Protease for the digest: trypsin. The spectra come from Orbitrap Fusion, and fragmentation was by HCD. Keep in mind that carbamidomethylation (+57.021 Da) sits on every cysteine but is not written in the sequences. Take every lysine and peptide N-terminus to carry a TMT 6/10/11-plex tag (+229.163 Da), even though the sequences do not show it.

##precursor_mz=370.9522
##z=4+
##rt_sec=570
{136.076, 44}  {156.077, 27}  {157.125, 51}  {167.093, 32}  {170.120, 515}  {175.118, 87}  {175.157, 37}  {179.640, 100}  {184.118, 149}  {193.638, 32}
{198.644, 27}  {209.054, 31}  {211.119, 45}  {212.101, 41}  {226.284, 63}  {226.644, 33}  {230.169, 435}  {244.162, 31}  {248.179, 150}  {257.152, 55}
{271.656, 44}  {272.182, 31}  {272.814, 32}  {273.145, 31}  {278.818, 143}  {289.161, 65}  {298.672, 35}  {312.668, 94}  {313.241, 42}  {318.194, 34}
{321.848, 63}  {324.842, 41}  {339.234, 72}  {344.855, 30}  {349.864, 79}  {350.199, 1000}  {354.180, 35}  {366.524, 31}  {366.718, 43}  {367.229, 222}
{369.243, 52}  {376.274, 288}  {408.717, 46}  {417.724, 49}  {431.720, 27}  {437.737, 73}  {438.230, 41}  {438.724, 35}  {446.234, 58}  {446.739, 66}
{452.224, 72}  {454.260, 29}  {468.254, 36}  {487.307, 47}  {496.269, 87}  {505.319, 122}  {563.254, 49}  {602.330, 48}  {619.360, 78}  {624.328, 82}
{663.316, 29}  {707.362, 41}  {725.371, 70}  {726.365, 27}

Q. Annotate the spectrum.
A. 376.27 is y1, 505.32 is y2, 619.36 is y3, 367.23 is b1, 184.12 is b1++, 496.27 is b2, 624.33 is b3, 312.67 is b3++, 725.37 is b4, 431.72 is b5++, 487.31 is y2-H2O, 602.33 is y3-NH3, 707.36 is b4-H2O, 339.23 is a1, 230.17 is whole tag

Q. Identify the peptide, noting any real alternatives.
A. HEQTHNEK - near certain, 99%